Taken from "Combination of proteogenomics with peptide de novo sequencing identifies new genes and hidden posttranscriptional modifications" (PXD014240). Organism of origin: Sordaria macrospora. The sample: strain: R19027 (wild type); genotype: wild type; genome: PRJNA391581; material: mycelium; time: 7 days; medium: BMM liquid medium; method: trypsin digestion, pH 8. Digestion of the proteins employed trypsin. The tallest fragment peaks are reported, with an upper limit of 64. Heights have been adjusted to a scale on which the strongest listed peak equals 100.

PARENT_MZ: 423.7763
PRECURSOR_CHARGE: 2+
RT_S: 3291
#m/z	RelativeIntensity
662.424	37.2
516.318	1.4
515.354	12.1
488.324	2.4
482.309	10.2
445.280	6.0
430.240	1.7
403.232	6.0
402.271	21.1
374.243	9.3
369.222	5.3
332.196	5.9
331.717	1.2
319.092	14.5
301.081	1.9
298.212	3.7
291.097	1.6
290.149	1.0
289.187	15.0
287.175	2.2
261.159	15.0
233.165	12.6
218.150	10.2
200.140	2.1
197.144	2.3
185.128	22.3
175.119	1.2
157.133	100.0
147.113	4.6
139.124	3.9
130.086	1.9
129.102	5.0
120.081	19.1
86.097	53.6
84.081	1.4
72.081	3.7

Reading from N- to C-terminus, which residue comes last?
Lysine (K)

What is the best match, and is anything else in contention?
AIFLLAAK [0.99]

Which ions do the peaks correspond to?
157.133 a2 | 86.097 imm L/I | 662.424 y6 | 185.128 b2 | 402.271 y4 | 120.081 imm F | 261.159 internal-IF | 289.187 y3 | 233.165 internal-IF-CO | 515.354 y5 | 218.150 y2 | 374.243 internal-IFL | 445.280 b4 | 332.196 b3 | 129.102 y1-H2O | 147.113 y1 | 298.212 internal-LLA | 200.140 y2-H2O | 130.086 y1-NH3 | 84.081 imm K-NH3 | 331.717 y6^2

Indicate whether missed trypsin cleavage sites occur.
Zero missed sites.

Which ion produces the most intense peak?
You are looking at a2 at m/z 157.133, which corresponds to the first 2 residues (AI), charge 1+, minus CO.

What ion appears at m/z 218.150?
The ion y2 accounts for m/z 218.150: the last 2 residues (AK), charge 1+.

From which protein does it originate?
Carboxy-cis,cis-muconate cyclase (SMACR_00654, A0A8S9A0K8), residues 97 to 104.